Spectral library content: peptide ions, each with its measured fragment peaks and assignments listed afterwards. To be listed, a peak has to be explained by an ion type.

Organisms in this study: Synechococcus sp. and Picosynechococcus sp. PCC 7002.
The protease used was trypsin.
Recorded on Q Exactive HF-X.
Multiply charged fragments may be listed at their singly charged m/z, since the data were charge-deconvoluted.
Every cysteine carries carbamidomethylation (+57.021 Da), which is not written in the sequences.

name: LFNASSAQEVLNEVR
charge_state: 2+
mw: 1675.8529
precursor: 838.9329
MZ: [233.16,261.16,262.12,274.19,375.20,385.21,517.27,630.35,729.42,858.47,986.52,1057.56,1144.59,1231.62,1302.66,1416.69]
ab: [5869,3278,1594,2191,3752,947,2141,3466,2575,3247,6030,3823,8315,9999,2459,3772]
ann: ["a2","b2","int(FN)","y2","b3","y3-H2O","y4","y5","y6","y7","y8","y9","y10","y11","y12","y13"]
Match probability: 99%

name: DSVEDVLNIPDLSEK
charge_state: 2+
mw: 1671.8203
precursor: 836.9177
MZ: [203.07,213.09,245.08,284.12,302.14,344.14,363.19,413.17,431.18,476.27,528.20,542.24,546.20,627.26,645.26,688.35,801.43,915.47,985.47,1028.56,1242.65,1371.68]
ab: [442,744,780,3005,904,1623,1527,477,696,897,608,674,1224,491,541,9999,2483,2878,684,4126,1195,546]
ann: ["b2","int(PD)","int(ED)","b3-H2O","b3","int(VED)","y3","b4-H2O","b4","y4","b5-H2O","int(PDLSE)","b5","b6-H2O","b6","y6","y7","y8","b9","y9","y11","y12"]
Match probability: 99%